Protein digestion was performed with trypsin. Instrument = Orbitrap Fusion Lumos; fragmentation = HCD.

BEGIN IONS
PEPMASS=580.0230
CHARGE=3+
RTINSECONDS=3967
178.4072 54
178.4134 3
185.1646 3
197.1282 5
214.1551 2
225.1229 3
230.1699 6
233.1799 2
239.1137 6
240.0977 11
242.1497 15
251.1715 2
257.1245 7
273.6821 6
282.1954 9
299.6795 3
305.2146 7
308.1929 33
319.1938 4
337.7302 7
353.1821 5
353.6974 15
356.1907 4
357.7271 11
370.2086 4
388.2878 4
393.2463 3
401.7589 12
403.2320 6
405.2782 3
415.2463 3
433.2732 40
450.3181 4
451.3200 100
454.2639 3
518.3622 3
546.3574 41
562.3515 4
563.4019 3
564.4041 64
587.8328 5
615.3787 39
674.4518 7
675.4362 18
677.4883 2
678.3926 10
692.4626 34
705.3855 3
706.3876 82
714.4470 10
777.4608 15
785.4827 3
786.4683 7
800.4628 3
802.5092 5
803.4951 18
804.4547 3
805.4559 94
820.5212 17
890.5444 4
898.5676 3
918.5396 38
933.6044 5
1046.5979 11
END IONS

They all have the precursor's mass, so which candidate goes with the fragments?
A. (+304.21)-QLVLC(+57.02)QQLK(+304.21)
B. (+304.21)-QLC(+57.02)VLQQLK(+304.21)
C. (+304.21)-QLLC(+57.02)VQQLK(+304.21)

Candidate B: (+304.21)-QLC(+57.02)VLQQLK(+304.21).

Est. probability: 0.99
Annotated peaks: int LQ-CO 214.1551, int LQ 242.1497, int QQ 257.1245, intact tag 305.2146, int LQQ 370.2086, a1 405.2782, b1 433.2732, y1 451.3200, a2 518.3622, b2 546.3574, y2 564.4041, y3-H2O 674.4518, y3-NH3 675.4362, a3 678.3926, y3 692.4626, b3 706.3876, a4 777.4608, y4-H2O 802.5092, y4-NH3 803.4951, b4 805.4559, y4 820.5212, a5 890.5444, b5 918.5396, y5 933.6044, b6 1046.5979